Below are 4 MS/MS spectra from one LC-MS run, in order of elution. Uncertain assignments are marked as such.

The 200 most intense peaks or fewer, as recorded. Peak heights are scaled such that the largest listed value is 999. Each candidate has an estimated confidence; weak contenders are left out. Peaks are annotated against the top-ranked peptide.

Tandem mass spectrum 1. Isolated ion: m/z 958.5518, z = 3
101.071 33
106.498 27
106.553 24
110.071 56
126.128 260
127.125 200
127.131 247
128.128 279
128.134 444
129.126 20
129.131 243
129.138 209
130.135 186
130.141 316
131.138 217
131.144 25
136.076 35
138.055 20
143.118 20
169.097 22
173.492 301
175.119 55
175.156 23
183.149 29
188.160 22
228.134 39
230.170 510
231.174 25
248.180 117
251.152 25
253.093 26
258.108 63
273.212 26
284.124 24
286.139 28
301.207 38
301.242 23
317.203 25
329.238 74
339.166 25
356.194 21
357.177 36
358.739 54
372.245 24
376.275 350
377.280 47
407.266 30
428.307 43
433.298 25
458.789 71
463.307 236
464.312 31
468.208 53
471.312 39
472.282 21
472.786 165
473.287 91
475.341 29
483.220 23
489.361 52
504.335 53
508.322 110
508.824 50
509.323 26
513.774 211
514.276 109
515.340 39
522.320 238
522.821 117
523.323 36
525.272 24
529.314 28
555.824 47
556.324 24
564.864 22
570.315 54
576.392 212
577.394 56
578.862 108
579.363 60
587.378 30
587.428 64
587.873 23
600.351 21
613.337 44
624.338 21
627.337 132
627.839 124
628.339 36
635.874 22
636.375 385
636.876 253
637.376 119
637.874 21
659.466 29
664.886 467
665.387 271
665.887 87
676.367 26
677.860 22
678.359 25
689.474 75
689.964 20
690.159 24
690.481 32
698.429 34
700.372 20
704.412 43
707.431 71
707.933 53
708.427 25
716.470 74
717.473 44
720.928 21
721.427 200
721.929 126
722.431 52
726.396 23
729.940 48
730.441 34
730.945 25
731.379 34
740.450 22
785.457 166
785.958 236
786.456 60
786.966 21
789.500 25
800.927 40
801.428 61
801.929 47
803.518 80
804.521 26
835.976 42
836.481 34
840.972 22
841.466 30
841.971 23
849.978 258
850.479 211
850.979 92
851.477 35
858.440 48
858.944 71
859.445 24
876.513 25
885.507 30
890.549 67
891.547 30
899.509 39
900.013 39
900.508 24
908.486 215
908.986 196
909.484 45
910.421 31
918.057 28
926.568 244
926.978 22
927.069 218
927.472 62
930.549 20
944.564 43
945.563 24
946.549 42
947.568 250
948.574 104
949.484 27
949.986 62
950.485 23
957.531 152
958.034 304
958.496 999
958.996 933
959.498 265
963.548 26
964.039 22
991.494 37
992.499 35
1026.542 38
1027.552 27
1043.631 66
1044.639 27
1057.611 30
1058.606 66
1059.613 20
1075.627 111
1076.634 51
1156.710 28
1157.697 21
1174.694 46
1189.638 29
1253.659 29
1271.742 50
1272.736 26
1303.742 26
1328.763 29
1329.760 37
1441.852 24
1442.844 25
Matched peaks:
mz,ion
376.275,y1 +K(tmt)
463.307,y2 +S
576.392,y3 +L
689.474,y4 +I
803.518,y5 +N
890.549,y6 +S
947.568,y7 +G
1075.627,y8 +Q
1174.694,y9 +V
1303.742,y10 +E
587.428,b1 +(tmt)-K(tmt)
716.470,b2 +E
358.739,b2 2+
407.266,b3 2+ +P
944.564,b4 +M
472.786,b4 2+
1043.631,b5 +V
522.320,b5 2+
1156.710,b6 +I
578.862,b6 2+
1271.742,b7 +N(deam)
636.375,b7 2+
1328.763,b8 +G
664.886,b8 2+
1441.852,b9 +I
721.427,b9 2+
785.457,b10 2+ +Q
849.978,b11 2+ +E
899.509,b12 2+ +V
963.548,b13 2+ +Q
930.549,y7-NH3
1057.611,y8-H2O
1058.606,y8-NH3
529.314,y8-H2O 2+
840.972,b11-H2O 2+
841.466,b11-NH3 2+
228.134,int VQ
258.108,int QE
286.139,int IN(deam)G
339.166,int QEV-H2O
357.177,int QEV
101.071,immonium Q
230.170,whole tag
126.128,tag reporter
127.125,tag reporter
127.131,tag reporter
128.128,tag reporter
128.134,tag reporter
129.126,tag reporter
129.131,tag reporter
129.138,tag reporter
130.135,tag reporter
130.141,tag reporter
131.138,tag reporter
131.144,tag reporter
231.174,whole tag isotope
377.280,y1 isotope
464.312,y2 isotope
473.287,b4 2+ isotope
522.821,b5 2+ isotope
523.323,b5 2+ 2nd isotope
577.394,y3 isotope
579.363,b6 2+ isotope
636.876,b7 2+ isotope
637.376,b7 2+ 2nd isotope
637.874,b7 2+ 3rd isotope
665.387,b8 2+ isotope
665.887,b8 2+ 2nd isotope
690.481,y4 isotope
717.473,b2 isotope
721.929,b9 2+ isotope
722.431,b9 2+ 2nd isotope
785.958,b10 2+ isotope
786.456,b10 2+ 2nd isotope
804.521,y5 isotope
841.971,b11-NH3 2+ isotope
850.479,b11 2+ isotope
850.979,b11 2+ 2nd isotope
851.477,b11 2+ 3rd isotope
891.547,y6 isotope
900.013,b12 2+ isotope
900.508,b12 2+ 2nd isotope
945.563,b4 isotope
948.574,y7 isotope
1044.639,b5 isotope
1059.613,y8-NH3 isotope
1076.634,y8 isotope
1272.736,b7 isotope
1329.760,b8 isotope
1442.844,b9 isotope
Best hit: (tmt)-K(tmt)EPMVIN(deam)GIQEVQGSNILSK(tmt) selected as M+1 - 0.90
Order not fixed by the main ion series: none

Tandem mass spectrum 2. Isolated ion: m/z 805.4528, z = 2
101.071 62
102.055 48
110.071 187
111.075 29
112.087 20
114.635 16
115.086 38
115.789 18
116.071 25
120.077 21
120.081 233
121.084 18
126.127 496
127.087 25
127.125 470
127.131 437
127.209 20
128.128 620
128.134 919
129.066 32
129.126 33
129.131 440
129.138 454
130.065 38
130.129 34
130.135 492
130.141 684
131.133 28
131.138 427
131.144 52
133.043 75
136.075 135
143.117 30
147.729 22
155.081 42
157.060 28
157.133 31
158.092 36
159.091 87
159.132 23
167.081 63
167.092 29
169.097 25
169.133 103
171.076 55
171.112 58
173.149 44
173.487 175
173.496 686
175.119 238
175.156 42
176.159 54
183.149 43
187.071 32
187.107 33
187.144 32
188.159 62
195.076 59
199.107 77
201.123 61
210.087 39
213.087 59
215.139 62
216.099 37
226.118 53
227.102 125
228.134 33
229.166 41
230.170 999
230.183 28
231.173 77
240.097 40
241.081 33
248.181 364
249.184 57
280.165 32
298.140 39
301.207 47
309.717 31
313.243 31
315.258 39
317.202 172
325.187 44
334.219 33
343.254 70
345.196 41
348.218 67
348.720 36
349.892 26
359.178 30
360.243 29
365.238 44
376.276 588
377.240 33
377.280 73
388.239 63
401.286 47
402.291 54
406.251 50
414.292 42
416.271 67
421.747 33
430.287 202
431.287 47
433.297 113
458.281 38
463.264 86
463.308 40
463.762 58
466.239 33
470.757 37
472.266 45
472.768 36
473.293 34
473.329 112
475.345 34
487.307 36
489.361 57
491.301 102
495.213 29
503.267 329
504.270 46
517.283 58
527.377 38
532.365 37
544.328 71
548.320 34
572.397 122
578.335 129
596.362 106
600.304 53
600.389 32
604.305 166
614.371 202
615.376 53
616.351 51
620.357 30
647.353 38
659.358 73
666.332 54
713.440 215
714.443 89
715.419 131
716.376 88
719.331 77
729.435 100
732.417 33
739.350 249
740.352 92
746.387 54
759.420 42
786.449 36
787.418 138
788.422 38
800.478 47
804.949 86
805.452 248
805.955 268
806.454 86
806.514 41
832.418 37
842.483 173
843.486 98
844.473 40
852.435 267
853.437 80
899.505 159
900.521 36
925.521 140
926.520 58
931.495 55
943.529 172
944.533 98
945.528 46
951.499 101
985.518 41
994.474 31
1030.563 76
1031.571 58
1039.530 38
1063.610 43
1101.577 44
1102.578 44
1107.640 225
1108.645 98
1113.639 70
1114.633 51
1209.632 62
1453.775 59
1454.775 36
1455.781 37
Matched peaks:
mz,ion
175.119,y1 +R
401.286,y3 +IL
1107.640,y9
647.353,y11 2+ +AN(deam)
317.202,b1 +(tmt)-S
388.239,b2 +A
503.267,b3 +N(deam)
666.332,b4 +Y
158.092,y1-NH3
360.243,a2
805.452,p 2+
102.055,immonium E
112.087,immonium R-NH3
136.075,immonium Y
230.170,whole tag
126.127,tag reporter
127.125,tag reporter
127.131,tag reporter
128.128,tag reporter
128.134,tag reporter
129.126,tag reporter
129.131,tag reporter
129.138,tag reporter
130.129,tag reporter
130.135,tag reporter
130.141,tag reporter
131.133,tag reporter
131.138,tag reporter
131.144,tag reporter
231.173,whole tag isotope
504.270,b3 isotope
805.955,p 2+ isotope
806.454,p 2+ 2nd isotope
1108.645,y9 isotope
Best hit: (tmt)-SAN(deam)YVTTLEILR - 0.45

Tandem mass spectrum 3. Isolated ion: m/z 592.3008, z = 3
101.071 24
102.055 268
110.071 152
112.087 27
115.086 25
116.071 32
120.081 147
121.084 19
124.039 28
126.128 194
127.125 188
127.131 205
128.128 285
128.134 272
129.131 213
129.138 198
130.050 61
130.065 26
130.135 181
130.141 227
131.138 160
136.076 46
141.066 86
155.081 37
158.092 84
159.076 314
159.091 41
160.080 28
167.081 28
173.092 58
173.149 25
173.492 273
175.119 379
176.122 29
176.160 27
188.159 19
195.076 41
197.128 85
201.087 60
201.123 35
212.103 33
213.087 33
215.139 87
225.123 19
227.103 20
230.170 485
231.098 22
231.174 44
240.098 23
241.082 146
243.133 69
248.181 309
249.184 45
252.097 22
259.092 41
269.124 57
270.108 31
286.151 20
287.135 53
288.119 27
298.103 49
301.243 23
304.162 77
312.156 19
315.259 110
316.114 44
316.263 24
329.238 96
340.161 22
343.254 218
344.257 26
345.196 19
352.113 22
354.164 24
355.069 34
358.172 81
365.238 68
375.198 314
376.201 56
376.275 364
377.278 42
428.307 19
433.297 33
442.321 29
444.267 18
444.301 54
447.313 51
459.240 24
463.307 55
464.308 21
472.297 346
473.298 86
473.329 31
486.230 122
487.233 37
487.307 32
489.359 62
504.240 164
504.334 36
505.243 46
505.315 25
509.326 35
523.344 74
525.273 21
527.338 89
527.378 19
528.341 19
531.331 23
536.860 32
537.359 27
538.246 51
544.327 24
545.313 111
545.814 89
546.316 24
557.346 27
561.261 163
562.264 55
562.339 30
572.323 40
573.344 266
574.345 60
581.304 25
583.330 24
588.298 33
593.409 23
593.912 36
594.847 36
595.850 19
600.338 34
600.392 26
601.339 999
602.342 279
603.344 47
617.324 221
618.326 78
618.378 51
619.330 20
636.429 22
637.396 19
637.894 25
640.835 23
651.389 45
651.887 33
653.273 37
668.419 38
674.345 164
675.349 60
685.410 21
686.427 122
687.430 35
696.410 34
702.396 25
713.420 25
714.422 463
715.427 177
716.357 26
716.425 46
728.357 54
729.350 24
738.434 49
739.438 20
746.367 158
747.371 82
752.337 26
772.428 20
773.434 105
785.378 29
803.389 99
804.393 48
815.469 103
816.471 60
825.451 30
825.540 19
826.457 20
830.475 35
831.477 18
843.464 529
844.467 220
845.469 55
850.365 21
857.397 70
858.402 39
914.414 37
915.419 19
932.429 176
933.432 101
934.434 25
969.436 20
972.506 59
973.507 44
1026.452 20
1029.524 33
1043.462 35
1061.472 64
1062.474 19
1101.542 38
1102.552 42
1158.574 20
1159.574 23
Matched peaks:
mz,ion
175.119,y1 +R
304.162,y2 +E
375.198,y3 +A
504.240,y4 +E
617.324,y5 +I
746.367,y6 +E
932.429,y7 +E(cam)
1061.472,y8 +E
343.254,b1 +(tmt)-I
472.297,b2 +E
601.339,b3 +E
714.422,b4 +L
843.464,b5 +E
1029.524,b6 +E(cam)
1158.574,b7 +E
158.092,y1-NH3
286.151,y2-H2O
287.135,y2-NH3
358.172,y3-NH3
486.230,y4-H2O
728.357,y6-H2O
914.414,y7-H2O
1043.462,y8-H2O
583.330,b3-H2O
696.410,b4-H2O
825.451,b5-H2O
315.259,a1
444.301,a2
573.344,a3
686.427,a4
815.469,a5
173.092,int EA-CO
201.087,int EA
215.139,int EL-CO
225.123,int EL-H2O
231.098,int EE-CO
241.082,int EE-H2O
243.133,int EL
259.092,int EE
288.119,int EE(cam)-CO
298.103,int EE(cam)-H2O
316.114,int EE(cam)
102.055,immonium E
112.087,immonium R-NH3
230.170,whole tag
126.128,tag reporter
127.125,tag reporter
127.131,tag reporter
128.128,tag reporter
128.134,tag reporter
129.131,tag reporter
129.138,tag reporter
130.135,tag reporter
130.141,tag reporter
131.138,tag reporter
176.122,y1 isotope
231.174,whole tag isotope
316.263,a1 isotope
344.257,b1 isotope
376.201,y3 isotope
473.298,b2 isotope
487.233,y4-H2O isotope
505.243,y4 isotope
574.345,a3 isotope
602.342,b3 isotope
603.344,b3 2nd isotope
618.326,y5 isotope
619.330,y5 2nd isotope
687.430,a4 isotope
715.427,b4 isotope
716.425,b4 2nd isotope
747.371,y6 isotope
816.471,a5 isotope
826.457,b5-H2O isotope
844.467,b5 isotope
845.469,b5 2nd isotope
915.419,y7-H2O isotope
933.432,y7 isotope
934.434,y7 2nd isotope
1062.474,y8 isotope
1159.574,b7 isotope
Best hit: (tmt)-IEELEE(cam)EIEAER - 0.20 or (tmt)-IEELEE(cam)ELEAER - 0.20 or (tmt)-IEELEEE(cam)IEAER - 0.20 or (tmt)-IEELEEEIE(cam)AER - 0.10

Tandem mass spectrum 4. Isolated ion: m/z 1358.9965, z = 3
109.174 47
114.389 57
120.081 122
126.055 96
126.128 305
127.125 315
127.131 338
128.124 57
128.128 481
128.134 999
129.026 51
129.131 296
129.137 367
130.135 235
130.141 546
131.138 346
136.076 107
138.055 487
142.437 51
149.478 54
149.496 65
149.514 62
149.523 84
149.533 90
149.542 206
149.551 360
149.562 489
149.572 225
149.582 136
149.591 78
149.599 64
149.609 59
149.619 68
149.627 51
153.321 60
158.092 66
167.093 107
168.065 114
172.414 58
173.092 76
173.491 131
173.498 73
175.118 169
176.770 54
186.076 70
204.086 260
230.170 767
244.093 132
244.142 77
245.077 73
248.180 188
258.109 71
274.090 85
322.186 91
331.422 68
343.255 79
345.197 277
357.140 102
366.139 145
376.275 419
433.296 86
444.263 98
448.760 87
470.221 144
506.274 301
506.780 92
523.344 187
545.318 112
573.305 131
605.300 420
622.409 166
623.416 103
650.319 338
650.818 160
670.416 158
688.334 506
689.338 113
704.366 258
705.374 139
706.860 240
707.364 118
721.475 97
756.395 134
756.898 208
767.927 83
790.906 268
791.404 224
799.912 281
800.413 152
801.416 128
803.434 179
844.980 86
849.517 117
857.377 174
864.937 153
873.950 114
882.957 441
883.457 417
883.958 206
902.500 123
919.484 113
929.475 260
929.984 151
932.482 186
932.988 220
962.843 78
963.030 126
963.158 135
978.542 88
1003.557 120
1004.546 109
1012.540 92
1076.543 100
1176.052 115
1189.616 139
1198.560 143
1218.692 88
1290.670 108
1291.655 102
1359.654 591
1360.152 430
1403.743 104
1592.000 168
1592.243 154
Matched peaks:
mz,ion
175.118,y1 +R
605.300,y7
704.366,y8 +V
803.434,y9 +V
902.500,y10 +V
1003.557,y11 +T
1189.616,y13 +GE
1290.670,y14 +T
1403.743,y15 +I
670.416,b4
448.760,b6 2+ +PE
506.274,b7 2+ +D
650.319,b10 2+ +C(cam)AG
706.860,b11 2+ +I
756.395,b12 2+ +V
799.912,b13 2+ +S
158.092,y1-NH3
244.142,y2-H2O
790.906,b13-H2O 2+
864.937,b14-NH3 2+
120.081,immonium F
136.076,immonium Y
230.170,whole tag
126.128,tag reporter
127.125,tag reporter
127.131,tag reporter
128.124,tag reporter
128.128,tag reporter
128.134,tag reporter
129.131,tag reporter
129.137,tag reporter
130.135,tag reporter
130.141,tag reporter
131.138,tag reporter
506.780,b7 2+ isotope
650.818,b10 2+ isotope
705.374,y8 isotope
707.364,b11 2+ isotope
756.898,b12 2+ isotope
791.404,b13-H2O 2+ isotope
800.413,b13 2+ isotope
Best hit: (tmt)-RLGNPEDC(cam)AGIVSFLC(cam)SEDASYITGETVVVGGGTASR selected as M+1 - 0.90
Order not fixed by the main ion series: R1-N4, P5-E6, C8-G10, F14-Y22, G25-E26, G31-S36

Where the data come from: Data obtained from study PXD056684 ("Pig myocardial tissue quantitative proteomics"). Sample origin: Sus scrofa domesticus. Sample conditions: strain: Large White; material: myocardial tissue. The proteins were cleaved with trypsin. Fragmentation: HCD; instrument: Orbitrap Fusion.